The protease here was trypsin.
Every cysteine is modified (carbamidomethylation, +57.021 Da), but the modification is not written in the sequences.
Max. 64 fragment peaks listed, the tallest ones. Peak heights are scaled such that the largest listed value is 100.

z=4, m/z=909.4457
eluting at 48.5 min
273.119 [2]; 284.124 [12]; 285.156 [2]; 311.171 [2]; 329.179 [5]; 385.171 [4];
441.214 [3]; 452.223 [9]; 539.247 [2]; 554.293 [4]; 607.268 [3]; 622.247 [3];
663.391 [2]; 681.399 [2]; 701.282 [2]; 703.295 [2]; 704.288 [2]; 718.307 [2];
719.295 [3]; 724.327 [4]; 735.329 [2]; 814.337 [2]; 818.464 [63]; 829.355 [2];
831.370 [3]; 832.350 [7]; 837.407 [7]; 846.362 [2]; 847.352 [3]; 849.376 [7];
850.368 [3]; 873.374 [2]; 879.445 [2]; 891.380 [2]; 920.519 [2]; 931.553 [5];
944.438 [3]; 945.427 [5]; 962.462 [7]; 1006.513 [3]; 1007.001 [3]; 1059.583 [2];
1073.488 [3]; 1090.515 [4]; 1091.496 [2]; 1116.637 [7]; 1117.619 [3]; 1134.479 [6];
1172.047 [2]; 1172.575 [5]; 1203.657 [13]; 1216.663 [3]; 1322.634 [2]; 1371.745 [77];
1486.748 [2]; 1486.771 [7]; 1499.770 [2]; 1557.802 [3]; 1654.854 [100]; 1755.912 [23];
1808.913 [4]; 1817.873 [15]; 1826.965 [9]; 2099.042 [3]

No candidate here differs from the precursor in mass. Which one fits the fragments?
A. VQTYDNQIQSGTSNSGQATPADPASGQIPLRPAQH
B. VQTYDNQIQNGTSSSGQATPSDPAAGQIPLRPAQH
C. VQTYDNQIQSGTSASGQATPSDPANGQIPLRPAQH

Answer: A

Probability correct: 0.99
Fragment matches:
int. QSG	273.119
int. PAD	284.124
b3-H2O	311.171
b3	329.179
int. TPAD	385.171
y4	452.223
int. PADPAS	539.247
int. PASGQI	554.293
b5	607.268
int. PLRPAQ	663.391
b6-H2O	703.295
b6-NH3	704.288
y7	818.464
b7-H2O	831.370
b7-NH3	832.350
b7	849.376
y8	931.553
b8-H2O	944.438
b8-NH3	945.427
b8	962.462
y20²⁺	1006.513
b9-NH3	1073.488
b9	1090.515
y10	1116.637
y11	1203.657
y13	1371.745
y14	1486.771
y15	1557.802
y16	1654.854
y17	1755.912
y18-H2O	1808.913
parent²⁺	1817.873
y18	1826.965
y21	2099.042